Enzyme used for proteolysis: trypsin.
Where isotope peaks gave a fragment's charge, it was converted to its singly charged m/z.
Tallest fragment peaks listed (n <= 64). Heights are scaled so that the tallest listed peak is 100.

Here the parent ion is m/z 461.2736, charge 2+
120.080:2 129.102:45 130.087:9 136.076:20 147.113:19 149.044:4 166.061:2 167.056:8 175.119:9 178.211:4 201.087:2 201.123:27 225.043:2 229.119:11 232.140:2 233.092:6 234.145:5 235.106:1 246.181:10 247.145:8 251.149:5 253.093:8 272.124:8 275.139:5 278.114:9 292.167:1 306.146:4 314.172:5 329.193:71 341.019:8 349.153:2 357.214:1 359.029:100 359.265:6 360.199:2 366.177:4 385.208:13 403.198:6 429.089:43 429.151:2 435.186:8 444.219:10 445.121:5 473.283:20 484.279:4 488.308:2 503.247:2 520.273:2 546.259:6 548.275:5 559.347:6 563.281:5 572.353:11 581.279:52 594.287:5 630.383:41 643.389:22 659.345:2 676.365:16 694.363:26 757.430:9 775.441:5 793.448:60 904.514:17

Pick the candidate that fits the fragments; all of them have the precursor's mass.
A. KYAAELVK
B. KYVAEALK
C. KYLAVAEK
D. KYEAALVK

The peptide is KYAAELVK (A). Matches among the b and y ions: 11 for A, 5 for B, 5 for C and 9 for D.

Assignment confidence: 99%
Fragment matches: y1-H2O (129.102), y1-NH3 (130.087), imm(Y) (136.076), y1 (147.113), y2 (246.181), internal AAE (272.124), b2-NH3 (275.139), b2 (292.167), internal YAA (306.146), internal AEL (314.172), y3 (359.265), internal AAEL (385.208), internal YAAE (435.186), y4 (488.308), b5-NH3 (546.259), y5 (559.347), b5 (563.281), y6 (630.383), b6-NH3 (659.345), b6 (676.365), b7-H2O (757.430), b7 (775.441), y7 (793.448)